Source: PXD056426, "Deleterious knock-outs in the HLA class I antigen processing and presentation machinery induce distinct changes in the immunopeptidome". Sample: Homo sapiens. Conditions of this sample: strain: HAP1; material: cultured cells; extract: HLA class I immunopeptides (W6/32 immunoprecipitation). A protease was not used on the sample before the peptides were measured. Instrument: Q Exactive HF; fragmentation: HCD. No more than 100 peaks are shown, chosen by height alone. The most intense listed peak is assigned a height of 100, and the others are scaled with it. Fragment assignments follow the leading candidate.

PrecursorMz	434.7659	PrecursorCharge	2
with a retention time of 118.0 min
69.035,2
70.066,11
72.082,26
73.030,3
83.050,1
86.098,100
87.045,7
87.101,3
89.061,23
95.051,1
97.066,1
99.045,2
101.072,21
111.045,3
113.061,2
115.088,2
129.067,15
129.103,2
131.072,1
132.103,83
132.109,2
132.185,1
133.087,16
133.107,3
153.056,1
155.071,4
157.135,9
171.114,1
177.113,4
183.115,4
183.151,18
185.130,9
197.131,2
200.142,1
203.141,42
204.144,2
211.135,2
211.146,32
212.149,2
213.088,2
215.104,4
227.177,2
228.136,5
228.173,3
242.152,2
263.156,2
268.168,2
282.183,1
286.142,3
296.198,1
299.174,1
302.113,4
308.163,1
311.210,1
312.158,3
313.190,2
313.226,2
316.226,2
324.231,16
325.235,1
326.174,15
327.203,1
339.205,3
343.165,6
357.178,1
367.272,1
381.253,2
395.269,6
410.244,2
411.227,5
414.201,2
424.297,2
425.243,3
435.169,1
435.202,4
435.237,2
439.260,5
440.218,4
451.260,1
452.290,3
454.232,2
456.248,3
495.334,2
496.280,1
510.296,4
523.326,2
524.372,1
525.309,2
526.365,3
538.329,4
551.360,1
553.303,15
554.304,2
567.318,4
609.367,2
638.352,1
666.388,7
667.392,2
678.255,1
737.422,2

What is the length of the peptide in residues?
The peptide is 9 residues long.

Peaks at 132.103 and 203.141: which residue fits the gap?
Spacing 71.038 -> alanine (A), residue mass 71.037.

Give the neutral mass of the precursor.
867.517 Da, obtained as 2 × (m/z − 1.00728).

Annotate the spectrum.
ion	m/z
y(1)	132.103
y(2)	203.141
y(3)	316.226
y(5)	526.365
b(2)	129.067
b(3)	228.136
b(4)	343.165
b(5)	440.218
b(6)	553.303
b(7)	666.388
b(8)	737.422
y(2)-H2O	185.130
a(2)	101.072
a(3)	200.142
a(6)	525.309
int(AV)	171.114
int(PL-CO)	183.151
int(PL)	211.146
int(DP)	213.088
int(VD)	215.104
int(LL)	227.177
int(AVD)	286.142
int(VDP)	312.158
int(PLL)	324.231
int(DPL)	326.174
int(PLLA)	395.269
int(VDPL)	425.243
int(DPLL)	439.260
P immonium	70.066
V immonium	72.082
L/I immonium	86.098
L/I immonium isotope	87.101
y(2) isotope	204.144
int(PL) isotope	212.149
int(PLL) isotope	325.235
b(6) isotope	554.304
b(7) isotope	667.392

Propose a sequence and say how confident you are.
GAVDPLLAL
Chance of being right: 99%

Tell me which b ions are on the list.
b2, b3, b4, b5, b6, b7 and b8.

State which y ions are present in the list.
y1, y2, y3 and y5.

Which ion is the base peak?
m/z 86.098: L/I immonium, the immonium ion of leucine or isoleucine.

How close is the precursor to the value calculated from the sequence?
The calculated m/z comes out at 434.7606, for an error of +12.3 ppm.